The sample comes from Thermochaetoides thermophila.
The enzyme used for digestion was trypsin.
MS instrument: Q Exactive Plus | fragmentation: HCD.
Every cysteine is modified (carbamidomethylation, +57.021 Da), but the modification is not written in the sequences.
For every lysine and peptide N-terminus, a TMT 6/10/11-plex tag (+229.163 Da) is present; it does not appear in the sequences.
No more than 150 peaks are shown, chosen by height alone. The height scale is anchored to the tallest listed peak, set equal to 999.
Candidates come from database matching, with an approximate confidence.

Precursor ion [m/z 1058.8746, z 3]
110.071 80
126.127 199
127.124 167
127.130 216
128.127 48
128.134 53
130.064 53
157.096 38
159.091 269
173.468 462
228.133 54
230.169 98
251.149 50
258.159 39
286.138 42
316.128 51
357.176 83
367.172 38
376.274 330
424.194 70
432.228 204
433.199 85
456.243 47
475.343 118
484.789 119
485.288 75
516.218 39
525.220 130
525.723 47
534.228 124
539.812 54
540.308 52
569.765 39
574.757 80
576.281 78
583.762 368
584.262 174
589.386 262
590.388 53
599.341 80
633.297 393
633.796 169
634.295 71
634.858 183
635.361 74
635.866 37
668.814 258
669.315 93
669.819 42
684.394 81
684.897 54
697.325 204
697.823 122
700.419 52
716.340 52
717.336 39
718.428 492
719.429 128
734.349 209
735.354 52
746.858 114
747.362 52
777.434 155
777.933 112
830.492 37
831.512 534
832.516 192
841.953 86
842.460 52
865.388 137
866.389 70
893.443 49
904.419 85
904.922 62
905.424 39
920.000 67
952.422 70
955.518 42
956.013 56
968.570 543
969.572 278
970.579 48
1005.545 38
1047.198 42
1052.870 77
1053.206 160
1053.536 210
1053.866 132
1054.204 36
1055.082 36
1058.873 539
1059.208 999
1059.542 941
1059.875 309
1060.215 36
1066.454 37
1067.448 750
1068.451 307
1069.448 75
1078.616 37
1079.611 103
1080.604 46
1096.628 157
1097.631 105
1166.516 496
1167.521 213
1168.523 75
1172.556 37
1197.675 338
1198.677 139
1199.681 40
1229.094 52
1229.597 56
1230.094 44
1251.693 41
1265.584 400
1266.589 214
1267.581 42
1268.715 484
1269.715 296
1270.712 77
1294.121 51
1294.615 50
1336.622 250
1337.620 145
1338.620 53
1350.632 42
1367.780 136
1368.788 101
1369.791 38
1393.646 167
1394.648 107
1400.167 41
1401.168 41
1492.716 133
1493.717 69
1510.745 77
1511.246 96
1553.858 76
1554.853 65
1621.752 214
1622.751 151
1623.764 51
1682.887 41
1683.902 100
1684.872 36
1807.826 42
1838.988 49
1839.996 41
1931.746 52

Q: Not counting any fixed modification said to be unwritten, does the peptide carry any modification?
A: Reportable modification: yes; deamidation on N2.

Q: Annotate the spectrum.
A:
376.274  y1
475.343  y2
589.386  y3
718.428  y4
831.512  y5
968.570  y6
484.789  y6^2
1096.628  y7
1197.675  y8
599.341  y8^2
1268.715  y9
634.858  y9^2
1367.780  y10
684.394  y10^2
1553.858  y11
777.434  y11^2
1682.887  y12
841.953  y12^2
1838.988  y14
920.000  y14^2
955.518  y15^2
432.228  b2
576.281  b4
633.297  b5
734.349  b6
865.388  b7
952.422  b8
1067.448  b9
1166.516  b10
1265.584  b11
1336.622  b12
1393.646  b13
1492.716  b14
1621.752  b15
1807.826  b16
1172.556  b21^2
1229.094  b22^2
1350.632  b24^2
1400.167  b25^2
700.419  y4-H2O
1078.616  y7-H2O
1079.611  y7-NH3
539.812  y7-H2O^2
1251.693  y9-NH3
716.340  b6-H2O
1052.870  precursor-H2O^3
1058.873  precursor^3
157.096  int. GV
228.133  int. VAG
251.149  int. HL
286.138  int. GVE
316.128  int. EW
357.176  int. LEN
367.172  int. TQH
456.243  int. LENV
110.071  imm(H)
159.091  imm(W)
230.169  whole tag
126.127  reporter
127.124  reporter
127.130  reporter
128.127  reporter
128.134  reporter
485.288  y6^2 M+1
590.388  y3 M+1
634.295  b5 M+1
635.361  y9^2 M+1
635.866  y9^2 M+2
684.897  y10^2 M+1
719.429  y4 M+1
735.354  b6 M+1
777.933  y11^2 M+1
832.516  y5 M+1
842.460  y12^2 M+1
866.389  b7 M+1
956.013  y15^2 M+1
969.572  y6 M+1
970.579  y6 M+2
1053.206  precursor-H2O^3 M+1
1053.536  precursor-H2O^3 M+2
1053.866  precursor-H2O^3 M+3
1059.208  precursor^3 M+1
1059.542  precursor^3 M+2
1059.875  precursor^3 M+3
1068.451  b9 M+1
1069.448  b9 M+2
1097.631  y7 M+1
1167.521  b10 M+1
1168.523  b10 M+2
1198.677  y8 M+1
1199.681  y8 M+2
1229.597  b22^2 M+1
1230.094  b22^2 M+2
1266.589  b11 M+1
1269.715  y9 M+1
1270.712  y9 M+2
1337.620  b12 M+1
1338.620  b12 M+2
1368.788  y10 M+1
1369.791  y10 M+2
1394.648  b13 M+1
1493.717  b14 M+1
1554.853  y11 M+1
1622.751  b15 M+1
1623.764  b15 M+2
1839.996  y14 M+1

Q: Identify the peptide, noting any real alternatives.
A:
#1 SN[+0.9840]GSGTMSDVVAGVEWVATQHLENVK (confidence 0.95)

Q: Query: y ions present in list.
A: y1, y2, y3, y4, y5, y6, y7, y8, y9, y10, y11, y12, y14 and y15.

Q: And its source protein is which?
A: Serine-type endopeptidase-like protein (CTHT_0008160, G0RZZ4, Chaetomium thermophilum), residues 252 to 277.